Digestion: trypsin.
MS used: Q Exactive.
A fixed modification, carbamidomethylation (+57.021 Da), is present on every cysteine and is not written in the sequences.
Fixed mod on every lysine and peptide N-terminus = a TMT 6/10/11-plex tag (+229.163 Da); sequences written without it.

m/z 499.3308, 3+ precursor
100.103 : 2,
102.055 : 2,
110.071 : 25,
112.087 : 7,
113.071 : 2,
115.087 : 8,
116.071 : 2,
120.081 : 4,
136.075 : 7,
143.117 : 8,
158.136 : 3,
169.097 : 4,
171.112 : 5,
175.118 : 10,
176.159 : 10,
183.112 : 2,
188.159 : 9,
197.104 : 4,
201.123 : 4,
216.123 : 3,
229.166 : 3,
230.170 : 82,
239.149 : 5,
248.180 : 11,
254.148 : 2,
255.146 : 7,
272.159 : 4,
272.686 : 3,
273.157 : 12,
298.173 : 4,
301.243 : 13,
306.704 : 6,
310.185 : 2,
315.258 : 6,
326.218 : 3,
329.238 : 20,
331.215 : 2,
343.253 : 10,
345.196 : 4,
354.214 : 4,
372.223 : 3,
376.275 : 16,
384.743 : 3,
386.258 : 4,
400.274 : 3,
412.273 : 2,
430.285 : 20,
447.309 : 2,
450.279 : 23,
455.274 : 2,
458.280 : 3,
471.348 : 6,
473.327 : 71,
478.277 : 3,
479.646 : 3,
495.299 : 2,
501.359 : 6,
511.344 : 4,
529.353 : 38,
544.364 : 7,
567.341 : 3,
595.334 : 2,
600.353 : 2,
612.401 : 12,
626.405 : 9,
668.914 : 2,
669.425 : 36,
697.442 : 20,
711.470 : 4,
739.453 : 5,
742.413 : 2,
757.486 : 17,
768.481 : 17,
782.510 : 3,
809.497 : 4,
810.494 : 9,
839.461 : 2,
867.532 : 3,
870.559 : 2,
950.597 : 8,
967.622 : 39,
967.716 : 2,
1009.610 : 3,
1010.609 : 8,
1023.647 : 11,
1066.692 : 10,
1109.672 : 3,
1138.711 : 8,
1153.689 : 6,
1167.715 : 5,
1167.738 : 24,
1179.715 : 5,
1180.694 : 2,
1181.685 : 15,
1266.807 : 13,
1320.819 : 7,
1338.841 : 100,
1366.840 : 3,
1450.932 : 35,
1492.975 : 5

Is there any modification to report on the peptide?
The answer is no.

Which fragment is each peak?
376.275 y(1), 473.327 y(2), 400.274 y(5)^2, 967.622 y(7), 1066.692 y(8), 1167.738 y(9), 329.238 b(1), 430.285 b(2), 529.353 b(3), 626.405 b(4), 697.442 b(5), 768.481 b(6), 1023.647 b(8), 612.401 y(3)-NH3, 306.704 y(3)-NH3^2, 711.470 y(4)-NH3, 782.510 y(5)-NH3, 950.597 y(7)-NH3, 412.273 b(2)-H2O, 511.344 b(3)-H2O, 301.243 a(1), 501.359 a(3), 298.173 internal-TVP, 495.299 internal-PAAVR, 112.087 R-NH3 immonium, 230.170 cleaved tag

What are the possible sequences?
  VTVPAAVRPK (prob. 99%)

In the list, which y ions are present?
y1, y2, y5, y7, y8 and y9.

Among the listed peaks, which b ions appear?
b1, b2, b3, b4, b5, b6 and b8.

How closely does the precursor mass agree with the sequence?
The error is +3.6 ppm relative to the theoretical m/z of 499.3290.

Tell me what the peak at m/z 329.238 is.
The identity of the m/z 329.238 peak is b(1): the first residue (V), charge 1+.